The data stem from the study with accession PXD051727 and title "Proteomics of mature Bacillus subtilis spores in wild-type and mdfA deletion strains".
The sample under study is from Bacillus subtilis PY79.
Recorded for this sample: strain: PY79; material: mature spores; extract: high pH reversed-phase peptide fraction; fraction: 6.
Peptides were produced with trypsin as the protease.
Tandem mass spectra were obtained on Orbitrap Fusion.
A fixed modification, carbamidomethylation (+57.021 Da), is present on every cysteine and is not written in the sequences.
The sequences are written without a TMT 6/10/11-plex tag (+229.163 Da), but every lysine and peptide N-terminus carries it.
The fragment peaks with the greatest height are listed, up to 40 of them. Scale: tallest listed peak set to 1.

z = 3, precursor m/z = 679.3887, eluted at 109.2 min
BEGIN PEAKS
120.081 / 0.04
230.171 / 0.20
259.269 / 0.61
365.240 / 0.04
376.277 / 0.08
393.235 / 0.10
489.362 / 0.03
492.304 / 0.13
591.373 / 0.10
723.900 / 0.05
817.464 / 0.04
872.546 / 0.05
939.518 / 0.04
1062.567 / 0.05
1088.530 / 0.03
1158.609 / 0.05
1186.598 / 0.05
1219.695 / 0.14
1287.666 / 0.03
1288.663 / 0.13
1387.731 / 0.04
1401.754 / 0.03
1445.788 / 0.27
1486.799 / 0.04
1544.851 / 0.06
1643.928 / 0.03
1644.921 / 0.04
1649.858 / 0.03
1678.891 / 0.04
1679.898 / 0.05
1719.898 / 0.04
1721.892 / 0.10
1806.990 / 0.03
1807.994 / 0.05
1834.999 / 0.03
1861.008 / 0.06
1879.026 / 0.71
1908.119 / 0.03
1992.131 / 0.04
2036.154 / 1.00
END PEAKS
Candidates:
#1 YVVPEFAEITFLK plus a sodium ion in place of a proton (+21.982 Da), site not determined | 0.90
Source protein: Phenolic acid decarboxylase PadC (padC, O07006) | Protein's organism: Bacillus subtilis | Neutral mass: 2035.144 Da
Peak labels:
120.08 → immonium F
230.17 → whole tag
365.24 → a1+
376.28 → y1+
393.24 → b1+
489.36 → y2+
492.30 → b2+
591.37 → b3+
817.46 → b5+
1158.61 → a8+
1186.60 → b8+
1219.70 → y8+
1445.79 → y10+
1544.85 → y11+
1643.93 → y12+
1644.92 → y12+ isotope
2036.15 → parent+